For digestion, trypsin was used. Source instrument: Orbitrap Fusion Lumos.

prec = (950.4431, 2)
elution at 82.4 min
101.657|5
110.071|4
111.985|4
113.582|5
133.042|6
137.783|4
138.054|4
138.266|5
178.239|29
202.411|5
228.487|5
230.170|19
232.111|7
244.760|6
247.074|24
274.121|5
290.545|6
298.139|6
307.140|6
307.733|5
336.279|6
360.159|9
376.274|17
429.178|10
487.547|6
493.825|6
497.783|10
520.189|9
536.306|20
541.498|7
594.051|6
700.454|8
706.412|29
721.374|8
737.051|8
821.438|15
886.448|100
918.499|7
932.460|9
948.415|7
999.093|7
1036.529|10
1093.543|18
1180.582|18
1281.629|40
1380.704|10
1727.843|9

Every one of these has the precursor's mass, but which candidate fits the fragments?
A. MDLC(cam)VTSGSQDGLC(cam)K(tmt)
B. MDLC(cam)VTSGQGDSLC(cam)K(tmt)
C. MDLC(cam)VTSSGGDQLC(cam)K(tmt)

A, i.e. MDLC(cam)VTSGSQDGLC(cam)K(tmt).

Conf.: 99%
Annotation: y1 (376.274) | y2 (536.306) | y4 (706.412) | y5 (821.438) | y7 (1036.529) | y8 (1093.543) | y9 (1180.582) | y10 (1281.629) | y11 (1380.704) | b2 (247.074) | b3 (360.159) | b4 (520.189) | int. LC(cam) (274.121) | Imm-C(cam) (133.042) | intact tag (230.170)